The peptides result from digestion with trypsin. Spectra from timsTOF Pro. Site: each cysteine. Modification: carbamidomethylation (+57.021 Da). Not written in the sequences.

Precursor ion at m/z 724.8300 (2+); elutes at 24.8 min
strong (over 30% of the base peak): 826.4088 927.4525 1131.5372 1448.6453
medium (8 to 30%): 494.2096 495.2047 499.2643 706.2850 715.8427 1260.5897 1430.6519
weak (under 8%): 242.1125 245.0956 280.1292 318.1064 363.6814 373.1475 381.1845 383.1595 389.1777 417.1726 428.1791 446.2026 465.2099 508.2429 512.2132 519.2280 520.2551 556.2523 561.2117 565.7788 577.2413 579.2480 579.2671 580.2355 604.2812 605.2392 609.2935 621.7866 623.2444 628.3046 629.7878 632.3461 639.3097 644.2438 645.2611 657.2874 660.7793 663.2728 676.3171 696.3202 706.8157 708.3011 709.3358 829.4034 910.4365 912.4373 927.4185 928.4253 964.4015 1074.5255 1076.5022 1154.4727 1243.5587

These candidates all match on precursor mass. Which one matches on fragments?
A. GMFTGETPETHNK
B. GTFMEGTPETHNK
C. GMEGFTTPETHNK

Candidate C, GMEGFTTPETHNK. b and y ions matched in the spectrum: 7 for A, 5 for B and 10 for C.

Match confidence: almost certain, 99%
Assignments: 499.2643 = y4, 628.3046 = y5, 826.4088 = y7, 927.4525 = y8, 1074.5255 = y9, 1131.5372 = y10, 1260.5897 = y11, 696.3202 = y12++, 318.1064 = b3, 623.2444 = b6, 381.1845 = y3-NH3, 910.4365 = y8-NH3, 1243.5587 = y11-NH3, 621.7866 = y11-H2O++, 605.2392 = b6-H2O, 706.2850 = b7-H2O, 1448.6453 = p, 465.2099 = PETH internal